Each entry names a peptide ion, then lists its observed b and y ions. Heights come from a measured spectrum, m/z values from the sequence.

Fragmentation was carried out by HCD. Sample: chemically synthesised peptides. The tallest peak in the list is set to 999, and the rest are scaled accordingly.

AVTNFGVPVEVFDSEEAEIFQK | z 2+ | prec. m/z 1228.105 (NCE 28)
• 147.1128 17 y1
• 171.1128 17 b2
• 272.1605 27 b3
• 386.2034 23 b4
• 422.2398 107 y3
• 533.2719 147 b5
• 590.2933 217 b6
• 664.3665 36 y5
• 689.3617 144 b7
• 735.4036 71 y6
• 864.4462 24 y7
• 883.9278 118 y15 2+
• 993.4888 22 y8
• 1080.5208 143 y9
• 1092.5284 30 y19 2+
• 1195.5477 150 y10
• 1342.6161 124 y11
• 1441.6846 97 y12
• 1570.7272 85 y13
• 1766.8483 999 y15
• 1922.9382 77 y17

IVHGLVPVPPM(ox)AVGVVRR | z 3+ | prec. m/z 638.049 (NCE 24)
• 175.1190 44 y1
• 213.1598 27 b2
• 350.2187 260 b3
• 407.2401 121 b4
• 520.3242 142 b5
• 549.3160 43 y10 2+
• 619.3926 372 b6
• 647.3766 999 y12 2+
• 696.9108 317 y13 2+
• 753.4529 129 y14 2+
• 781.9636 654 y15 2+

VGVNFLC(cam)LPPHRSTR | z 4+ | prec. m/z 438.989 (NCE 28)
• 157.0972 39 b2
• 175.1190 67 y1
• 256.1656 13 b3
• 284.1596 46 y7 3+
• 363.1987 10 y3
• 370.2085 64 b4
• 375.1978 45 y9 3+
• 377.2094 138 y6 2+
• 425.7357 895 y7 2+
• 482.2778 329 y8 2+
• 517.2769 208 b5
• 562.2931 999 y9 2+
• 618.8351 157 y10 2+
• 630.3610 48 b6
• 692.3693 52 y11 2+
• 749.3908 60 y12 2+
• 790.3916 15 b7
• 827.4357 12 y14 2+
• 850.4642 13 y7

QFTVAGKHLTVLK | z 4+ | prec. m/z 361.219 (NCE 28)
• 147.1128 357 y1
• 260.1969 231 y2
• 276.1343 45 b2
• 322.8747 144 y9 3+
• 355.7316 173 y6 2+
• 355.8975 64 y10 3+
• 359.2653 103 y3
• 377.1819 34 b3
• 389.5800 49 y11 3+
• 419.7791 40 y7 2+
• 448.2898 332 y8 2+
• 483.8084 999 y9 2+
• 533.3426 167 y10 2+
• 573.3970 134 y5
• 583.8664 100 y11 2+
• 710.4559 246 y6
• 966.6095 12 y9